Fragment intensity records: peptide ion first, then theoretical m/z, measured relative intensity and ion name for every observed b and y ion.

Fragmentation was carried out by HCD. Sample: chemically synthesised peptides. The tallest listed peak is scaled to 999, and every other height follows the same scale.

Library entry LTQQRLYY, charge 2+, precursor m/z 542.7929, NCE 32
182.081 -> 999 y1+
215.139 -> 250 b2+
314.182 -> 100 b5++
345.145 -> 200 y2+
486.251 -> 50 y7++
614.330 -> 170 y4+
627.357 -> 270 b5+
740.441 -> 270 b6+
742.388 -> 480 y5+
870.447 -> 949 y6+
903.505 -> 240 b7+
971.495 -> 649 y7+

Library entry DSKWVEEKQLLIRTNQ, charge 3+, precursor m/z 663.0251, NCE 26
147.076 -> 357 y1+
331.161 -> 214 b3+
517.241 -> 214 b4+
518.268 -> 285 y4+
565.777 -> 357 b9++
616.309 -> 214 b5+
621.862 -> 214 y10++
622.320 -> 285 b10++
631.352 -> 714 y5+
678.862 -> 143 b11++
686.383 -> 214 y11++
735.917 -> 500 y12++
744.436 -> 928 y6+
813.454 -> 71 b13++
828.957 -> 999 y13++
857.520 -> 714 y7+
874.394 -> 214 b7+
920.999 -> 143 b15++
985.579 -> 357 y8+
1002.489 -> 214 b8+

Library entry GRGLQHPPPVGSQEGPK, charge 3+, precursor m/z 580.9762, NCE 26
244.166 -> 10 y2+
301.187 -> 40 y3+
325.180 -> 130 b6++
373.706 -> 130 b7++
422.233 -> 40 b8++
449.735 -> 50 y9++
498.261 -> 180 y10++
512.294 -> 40 b5+
520.293 -> 20 b10++
546.788 -> 999 y11++
615.317 -> 10 y12++
649.353 -> 649 b6+
702.342 -> 20 y7+
720.871 -> 50 b14++
746.406 -> 20 b7+
749.381 -> 20 b15++
764.399 -> 10 y15++
801.410 -> 10 y8+
898.463 -> 110 y9+
995.516 -> 150 y10+
1092.568 -> 40 y11+

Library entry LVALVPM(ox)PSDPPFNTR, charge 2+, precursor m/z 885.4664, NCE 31
175.119 -> 20 y1+
213.160 -> 130 b2+
284.197 -> 539 b3+
397.281 -> 380 b4+
496.349 -> 70 b5+
515.751 -> 20 y9++
589.269 -> 20 y10++
637.795 -> 190 y11++
687.330 -> 30 y12++
731.383 -> 999 y6+
1030.495 -> 210 y9+
1274.583 -> 420 y11+
1373.652 -> 30 y12+

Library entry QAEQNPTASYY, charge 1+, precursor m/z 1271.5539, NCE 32
200.103 -> 90 b2+
329.146 -> 260 b3+
457.204 -> 170 b4+
571.247 -> 220 b5+
701.314 -> 999 y6+
840.385 -> 150 b8+

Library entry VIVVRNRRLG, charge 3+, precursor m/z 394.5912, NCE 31
213.160 -> 117 b2+
308.188 -> 13 y5++
345.224 -> 52 y3+
386.238 -> 26 y6++
435.773 -> 117 y7++
485.307 -> 999 y8++
501.326 -> 13 y4+
541.849 -> 843 y9++
615.369 -> 26 y5+

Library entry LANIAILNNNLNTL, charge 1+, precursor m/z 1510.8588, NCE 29
299.171 -> 480 b3+
412.255 -> 440 b4+
483.293 -> 999 b5+
596.377 -> 989 b6+
709.461 -> 400 b7+
915.489 -> 250 y8+
937.547 -> 310 b9+
1164.674 -> 350 b11+

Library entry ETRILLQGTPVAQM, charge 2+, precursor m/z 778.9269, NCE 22
150.058 -> 20 y1+
278.117 -> 390 y2+
349.154 -> 350 y3+
387.199 -> 40 b3+
500.283 -> 50 b4+
506.793 -> 70 b9++
545.275 -> 949 y5+
555.319 -> 60 b10++
604.854 -> 180 b11++
613.367 -> 160 b5+
640.372 -> 260 b12++
646.323 -> 60 y6+
703.344 -> 140 y7+
704.401 -> 400 b13++
726.451 -> 250 b6+
831.403 -> 140 y8+
854.509 -> 310 b7+
911.531 -> 70 b8+
944.487 -> 90 y9+
1012.579 -> 999 b9+
1057.571 -> 20 y10+
1170.655 -> 10 y11+
1208.700 -> 410 b11+
1279.737 -> 360 b12+
1407.795 -> 10 b13+

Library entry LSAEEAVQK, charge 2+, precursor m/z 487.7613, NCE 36
147.113 -> 230 y1+
201.123 -> 529 b2+
272.160 -> 30 b3+
275.171 -> 779 y2+
374.240 -> 480 y3+
445.277 -> 519 y4+
574.320 -> 509 y5+
703.362 -> 460 y6+
774.399 -> 829 y7+
861.431 -> 999 y8+